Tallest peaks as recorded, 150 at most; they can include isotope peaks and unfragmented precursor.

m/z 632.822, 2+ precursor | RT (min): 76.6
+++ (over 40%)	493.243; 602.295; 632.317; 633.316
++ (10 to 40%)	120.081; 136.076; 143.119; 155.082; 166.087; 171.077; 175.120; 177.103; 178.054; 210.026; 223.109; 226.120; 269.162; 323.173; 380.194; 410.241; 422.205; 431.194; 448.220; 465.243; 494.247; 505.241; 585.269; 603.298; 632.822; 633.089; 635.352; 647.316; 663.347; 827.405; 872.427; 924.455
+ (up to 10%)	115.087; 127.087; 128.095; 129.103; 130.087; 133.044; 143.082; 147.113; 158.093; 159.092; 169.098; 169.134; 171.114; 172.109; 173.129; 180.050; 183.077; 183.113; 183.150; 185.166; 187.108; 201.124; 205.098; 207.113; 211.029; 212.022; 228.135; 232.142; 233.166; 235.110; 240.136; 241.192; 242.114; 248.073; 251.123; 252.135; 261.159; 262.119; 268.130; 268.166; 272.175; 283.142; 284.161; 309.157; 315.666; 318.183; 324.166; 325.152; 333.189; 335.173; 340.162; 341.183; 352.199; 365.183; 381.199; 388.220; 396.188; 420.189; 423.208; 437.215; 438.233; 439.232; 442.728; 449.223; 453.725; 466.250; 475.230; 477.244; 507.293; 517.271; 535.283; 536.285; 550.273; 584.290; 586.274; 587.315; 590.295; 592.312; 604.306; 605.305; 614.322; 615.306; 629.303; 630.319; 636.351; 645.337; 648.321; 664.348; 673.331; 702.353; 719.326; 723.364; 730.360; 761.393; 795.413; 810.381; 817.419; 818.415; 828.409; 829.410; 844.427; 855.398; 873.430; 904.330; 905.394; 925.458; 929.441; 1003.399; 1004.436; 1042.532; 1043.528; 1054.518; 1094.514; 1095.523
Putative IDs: {"GLP[Oxidation]GPPGPQGESR": "40%"}
Precursor neutral mass: 1263.629 Da
Labelled peaks:
143.119  a2
158.093  y1-NH3
171.114  b2
175.120  y1
284.161  b3
323.173  b4-H2O
341.183  b4
410.241  a5
431.194  y4-NH3
438.233  b5
448.220  y4
449.223  y4+i
453.725  y9-H2O²⁺
507.293  a6
517.271  b6-H2O
535.283  b6
536.285  b6+i
592.312  b7
632.822  p²⁺
673.331  y6
730.360  y7
810.381  y8-NH3
817.419  b9
818.415  b9+i
827.405  y8
828.409  y8+i
829.410  y8+2i
924.455  y9
925.458  y9+i
1094.514  y11
1095.523  y11+i

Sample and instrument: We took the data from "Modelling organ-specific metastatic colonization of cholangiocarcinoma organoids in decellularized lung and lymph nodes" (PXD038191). The sample comes from Homo sapiens. Experimental condition: material: decellularized lung tissue. enzyme=trypsin. Peptides were fragmented with HCD and the spectra were recorded on Orbitrap Fusion Lumos.